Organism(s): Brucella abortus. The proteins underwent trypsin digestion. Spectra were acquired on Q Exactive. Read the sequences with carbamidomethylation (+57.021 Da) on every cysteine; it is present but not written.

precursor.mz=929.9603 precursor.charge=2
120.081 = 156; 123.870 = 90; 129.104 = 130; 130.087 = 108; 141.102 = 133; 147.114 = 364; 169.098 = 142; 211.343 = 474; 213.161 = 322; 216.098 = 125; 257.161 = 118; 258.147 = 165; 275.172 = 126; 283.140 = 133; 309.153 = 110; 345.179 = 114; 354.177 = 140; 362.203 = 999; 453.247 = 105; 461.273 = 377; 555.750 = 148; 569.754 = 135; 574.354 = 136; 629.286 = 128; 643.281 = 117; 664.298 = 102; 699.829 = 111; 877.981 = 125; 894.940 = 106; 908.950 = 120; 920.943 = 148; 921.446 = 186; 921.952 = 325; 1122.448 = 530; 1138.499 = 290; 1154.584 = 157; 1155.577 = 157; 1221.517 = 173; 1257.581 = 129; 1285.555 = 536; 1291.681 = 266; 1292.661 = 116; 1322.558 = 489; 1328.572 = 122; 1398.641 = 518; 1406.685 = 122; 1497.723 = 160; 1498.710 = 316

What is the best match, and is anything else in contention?
APANVDHGDNFFLVSQK, 99%

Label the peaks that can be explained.
147.114 [y_1 +K]; 275.172 [y_2 +Q]; 362.203 [y_3 +S]; 461.273 [y_4 +V]; 574.354 [y_5 +L]; 1154.584 [y_10]; 1406.685 [y_12 +DH]; 169.098 [b_2 +AP]; 354.177 [b_4 +AN]; 453.247 [b_5 +V]; 1138.499 [b_11]; 569.754 [b_11^2+]; 1285.555 [b_12 +F]; 643.281 [b_12^2+]; 1398.641 [b_13 +L]; 699.829 [b_13^2+]; 1497.723 [b_14 +V]; 129.104 [y_1-18]; 130.087 [y_1-17]; 257.161 [y_2-18]; 258.147 [y_2-17]; 345.179 [y_3-17]; 141.102 [a_2]; 920.943 [precursor-18^2+]; 921.446 [precursor-17^2+]; 213.161 [int LV]; 216.098 [int SQ]; 283.140 [int PAN]; 120.081 [imm F]; 921.952 [precursor-17^2+ isotope]

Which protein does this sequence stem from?
Uncharacterized protein (BruAb1_0078, Q57FT8), residues 57 to 73.

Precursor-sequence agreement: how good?
Computed m/z 929.9578, giving +2.7 ppm error.

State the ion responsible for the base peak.
m/z 362.203 is assigned as y_3, that is, the last 3 residues (SQK), charge 1+.